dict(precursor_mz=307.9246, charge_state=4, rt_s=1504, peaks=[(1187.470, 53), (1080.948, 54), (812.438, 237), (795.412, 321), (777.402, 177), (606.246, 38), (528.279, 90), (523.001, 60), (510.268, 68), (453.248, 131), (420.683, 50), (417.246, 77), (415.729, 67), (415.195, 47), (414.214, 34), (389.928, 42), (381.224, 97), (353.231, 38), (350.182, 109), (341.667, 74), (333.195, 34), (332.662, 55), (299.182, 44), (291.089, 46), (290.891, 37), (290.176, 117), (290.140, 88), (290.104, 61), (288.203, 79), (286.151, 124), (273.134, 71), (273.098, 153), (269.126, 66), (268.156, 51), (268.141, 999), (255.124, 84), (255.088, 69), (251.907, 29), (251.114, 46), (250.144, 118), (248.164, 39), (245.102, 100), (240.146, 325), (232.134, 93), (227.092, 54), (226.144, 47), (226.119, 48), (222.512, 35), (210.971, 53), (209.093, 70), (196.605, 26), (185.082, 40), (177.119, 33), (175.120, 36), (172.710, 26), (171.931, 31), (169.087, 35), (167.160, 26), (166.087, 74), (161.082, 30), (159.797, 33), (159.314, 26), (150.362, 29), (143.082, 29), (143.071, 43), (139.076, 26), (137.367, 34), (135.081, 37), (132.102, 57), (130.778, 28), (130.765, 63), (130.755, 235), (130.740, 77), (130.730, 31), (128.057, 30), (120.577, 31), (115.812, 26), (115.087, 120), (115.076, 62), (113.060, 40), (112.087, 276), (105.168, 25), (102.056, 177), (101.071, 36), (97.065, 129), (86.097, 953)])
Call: ERLERQERL - very high
Molecular formula: C50H89N19O17 | Error: +0.7 ppm | Bonds covered: 6 of 8 | From protein: Protein enabled homolog (ENAH, Q8N8S7) | Neutral mass: 1227.669 Da | Order taken from the database: E1-R2, R5-Q6
What each peak is: [(86.097, "imm. L/I"), (101.071, "imm. Q"), (102.056, "a1"), (112.087, "imm. R-NH3"), (132.102, "y1"), (268.141, "b2-H2O"), (269.126, "b2-NH3"), (286.151, "b2"), (288.203, "y2"), (381.224, "b3-H2O"), (415.729, "y6(2+)"), (417.246, "y3"), (510.268, "b4-H2O"), (528.279, "b4"), (795.412, "b6-NH3"), (812.438, "b6")]

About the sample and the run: Species sampled: Homo sapiens. Sample conditions: material: leukemic blasts; clinical group: acute myeloid leukemia; extract: MHC class I peptides. The spectra come from peptides that were not subjected to protease digestion. Spectrometer: Q Exactive HF.